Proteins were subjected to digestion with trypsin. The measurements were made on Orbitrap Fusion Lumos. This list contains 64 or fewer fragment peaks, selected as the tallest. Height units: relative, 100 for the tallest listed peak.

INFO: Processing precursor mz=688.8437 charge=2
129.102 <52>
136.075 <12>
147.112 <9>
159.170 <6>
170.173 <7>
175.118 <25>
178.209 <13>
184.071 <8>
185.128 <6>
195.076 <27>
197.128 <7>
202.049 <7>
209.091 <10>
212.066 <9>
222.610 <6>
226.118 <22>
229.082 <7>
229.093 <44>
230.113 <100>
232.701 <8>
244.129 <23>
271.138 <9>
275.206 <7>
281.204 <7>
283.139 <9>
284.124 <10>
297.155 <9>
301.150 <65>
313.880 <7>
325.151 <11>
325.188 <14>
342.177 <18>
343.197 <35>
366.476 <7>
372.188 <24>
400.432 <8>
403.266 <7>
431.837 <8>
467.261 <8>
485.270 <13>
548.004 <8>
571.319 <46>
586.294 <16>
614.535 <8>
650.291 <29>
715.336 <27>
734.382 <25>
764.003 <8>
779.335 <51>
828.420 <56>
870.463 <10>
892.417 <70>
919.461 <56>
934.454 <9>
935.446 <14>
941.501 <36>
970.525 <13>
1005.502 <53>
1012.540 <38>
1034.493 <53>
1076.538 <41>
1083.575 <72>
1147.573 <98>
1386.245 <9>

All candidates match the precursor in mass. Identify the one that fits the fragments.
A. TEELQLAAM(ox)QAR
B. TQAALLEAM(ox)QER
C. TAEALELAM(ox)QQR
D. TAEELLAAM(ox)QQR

Best fit: B
The counts of b and y ions that match are 1 for A, 11 for B, 1 for C and 1 for D.

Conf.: 99%
What each peak is: 175.118 y1+ | 230.113 b2+ | 271.138 int QAA | 283.139 b3-H2O+ | 284.124 b3-NH3+ | 301.150 b3+ | 372.188 b4+ | 467.261 b5-H2O+ | 485.270 b5+ | 586.294 y5-CH4SO+ | 650.291 y5+ | 715.336 y6-CH4SO+ | 779.335 y6+ | 828.420 y7-CH4SO+ | 892.417 y7+ | 941.501 y8-CH4SO+ | 1005.502 y8+ | 1012.540 y9-CH4SO+ | 1076.538 y9+ | 1083.575 y10-CH4SO+ | 1147.573 y10+